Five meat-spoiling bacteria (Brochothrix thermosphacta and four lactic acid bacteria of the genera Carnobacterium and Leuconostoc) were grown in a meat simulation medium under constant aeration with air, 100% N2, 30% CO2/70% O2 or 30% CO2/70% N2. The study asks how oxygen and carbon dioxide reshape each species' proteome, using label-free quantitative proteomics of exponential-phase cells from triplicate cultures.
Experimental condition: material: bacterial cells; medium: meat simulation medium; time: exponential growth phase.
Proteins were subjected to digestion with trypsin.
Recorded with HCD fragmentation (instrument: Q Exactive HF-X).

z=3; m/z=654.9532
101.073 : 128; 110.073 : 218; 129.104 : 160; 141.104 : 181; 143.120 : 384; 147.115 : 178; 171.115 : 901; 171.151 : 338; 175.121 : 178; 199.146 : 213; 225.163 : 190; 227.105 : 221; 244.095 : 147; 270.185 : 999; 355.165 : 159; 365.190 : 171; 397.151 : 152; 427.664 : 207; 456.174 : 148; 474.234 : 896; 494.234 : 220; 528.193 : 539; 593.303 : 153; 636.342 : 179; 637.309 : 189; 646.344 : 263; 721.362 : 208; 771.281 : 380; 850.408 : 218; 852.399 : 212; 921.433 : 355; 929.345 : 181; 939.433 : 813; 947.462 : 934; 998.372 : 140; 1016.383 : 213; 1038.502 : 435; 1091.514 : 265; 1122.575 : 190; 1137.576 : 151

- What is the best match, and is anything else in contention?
  HSDGMQDTGSPEQVESMK, confident, 99%

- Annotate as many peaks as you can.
  y8 = 947.462, y8++ = 474.234, b5 = 528.193, b7 = 771.281, y10 = 1091.514, internal PE = 227.105, y4 = 494.234, imm(H) = 110.073, y7 = 850.408, b10 = 1016.383, y6 = 721.362, b8-H2O++ = 427.664, b9 = 929.345, y1 = 147.115, y3 = 365.190, y1-H2O = 129.104, internal PEQ = 355.165, y5 = 593.303, b4 = 397.151, b9-H2O++ = 456.174, internal QD = 244.095, b10-H2O = 998.372, imm(Q) = 101.073

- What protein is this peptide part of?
  Xaa-Pro dipeptidyl-peptidase (KII88_07125, A0AB35G0V8, Leuconostoc gelidum), residues 307 to 324; it is shared, with other genes numbering 2.